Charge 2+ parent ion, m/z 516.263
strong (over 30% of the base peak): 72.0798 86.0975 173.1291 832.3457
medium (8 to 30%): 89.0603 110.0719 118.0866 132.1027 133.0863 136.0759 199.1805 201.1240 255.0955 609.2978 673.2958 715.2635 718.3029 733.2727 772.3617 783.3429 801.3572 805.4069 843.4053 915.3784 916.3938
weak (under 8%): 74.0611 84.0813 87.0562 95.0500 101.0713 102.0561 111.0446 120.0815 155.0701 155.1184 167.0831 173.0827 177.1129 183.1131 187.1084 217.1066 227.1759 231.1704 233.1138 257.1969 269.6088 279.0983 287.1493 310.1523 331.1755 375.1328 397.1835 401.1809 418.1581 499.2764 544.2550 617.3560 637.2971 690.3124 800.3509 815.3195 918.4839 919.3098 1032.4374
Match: TAHSFEQVL
Reliability: 99%
Other contenders: nothing close
PTMs: none
Formula: C46H70N12O15
Calculated mass: 1030.5084 Da
Intensity explained: 30%
Peaks accounted for: V immonium 72.0798, a1 74.0611, L/I immonium 86.0975, Q immonium 101.0713, E immonium 102.0561, H immonium 110.0719, F immonium 120.0815, y1 132.1027, y2 231.1704, b3 310.1523, b4 397.1835, b7^2 401.1809, b5 544.2550, b6 673.2958, b7-18 783.3429, b7 801.3572

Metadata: Derived from Homo sapiens. Proteolytic digestion was not part of the sample preparation. Instrument = orbitrap.